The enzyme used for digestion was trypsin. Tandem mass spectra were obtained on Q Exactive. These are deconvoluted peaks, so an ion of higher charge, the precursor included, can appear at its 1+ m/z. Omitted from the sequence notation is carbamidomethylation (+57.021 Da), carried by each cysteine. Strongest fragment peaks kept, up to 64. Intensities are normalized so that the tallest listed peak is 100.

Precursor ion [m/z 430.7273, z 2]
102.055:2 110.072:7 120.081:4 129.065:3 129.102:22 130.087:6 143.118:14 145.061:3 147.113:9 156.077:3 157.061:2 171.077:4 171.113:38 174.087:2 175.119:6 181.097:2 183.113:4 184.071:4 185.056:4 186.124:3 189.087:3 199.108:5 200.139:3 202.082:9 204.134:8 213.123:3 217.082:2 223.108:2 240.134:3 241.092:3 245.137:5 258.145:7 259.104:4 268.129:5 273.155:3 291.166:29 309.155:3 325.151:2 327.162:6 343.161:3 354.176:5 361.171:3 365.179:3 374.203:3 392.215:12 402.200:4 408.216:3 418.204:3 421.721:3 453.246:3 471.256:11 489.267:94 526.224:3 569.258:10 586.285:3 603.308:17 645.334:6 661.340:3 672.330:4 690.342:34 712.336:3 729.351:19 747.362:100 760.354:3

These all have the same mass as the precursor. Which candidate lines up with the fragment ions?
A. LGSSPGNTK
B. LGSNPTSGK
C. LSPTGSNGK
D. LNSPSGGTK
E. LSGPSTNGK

Option: B; peptide: LGSNPTSGK. Compare the matched b and y ions: 6 for A, 11 for B, 3 for C, 2 for D and 5 for E.

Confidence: 99%
Assigned peaks: y1 (147.113) | y2 (204.134) | y3 (291.166) | y4 (392.215) | y5 (489.267) | y5++ (245.137) | y6 (603.308) | y7 (690.342) | y8 (747.362) | b2 (171.113) | b3 (258.145) | y1-H2O (129.102) | y1-NH3 (130.087) | y2-H2O (186.124) | y3-H2O (273.155) | y4-H2O (374.203) | y5-H2O (471.256) | y6-NH3 (586.285) | y7-H2O (672.330) | y8-H2O (729.351) | y8-H2O++ (365.179) | b3-H2O (240.134) | b4-H2O (354.176) | a2 (143.118) | precursor-H2O++ (421.721) | internal-GS (145.061) | internal-TS-H2O (171.077) | internal-SN-CO (174.087) | internal-PT-H2O (181.097) | internal-SN-H2O (184.071) | internal-TS (189.087) | internal-PT (199.108) | internal-SN (202.082) | internal-GSN-H2O (241.092) | internal-GSN (259.104) | internal-PTSG (343.161)